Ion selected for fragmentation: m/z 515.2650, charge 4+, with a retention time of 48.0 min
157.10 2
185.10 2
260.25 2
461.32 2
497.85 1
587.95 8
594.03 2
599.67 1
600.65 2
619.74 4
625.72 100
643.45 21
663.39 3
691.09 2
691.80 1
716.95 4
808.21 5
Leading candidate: ALLNNSHFYHLATSNDLK (prob. 90%)
Monoisotopic mass: 2057.0330 Da; Mass error: -1.0 ppm; Order not fixed by the main ion series: N4-D16, L17-K18
Fragment assignments: {"y2 +LK": 260.25, "y15^3+": 587.95, "y16^3+ +L": 625.72, "y17^3+ +L": 663.39, "b2 +AL": 185.10, "b16^3+": 600.65}

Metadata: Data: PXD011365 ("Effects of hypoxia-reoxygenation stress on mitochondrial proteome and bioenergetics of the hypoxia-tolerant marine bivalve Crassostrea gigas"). Sample species: Magallana gigas. Sample details: material: gill mitochondria. The protease used was trypsin. The peptide ions were fragmented by CID. Fragments were measured at unit resolution, so match them within 0.5 m/z.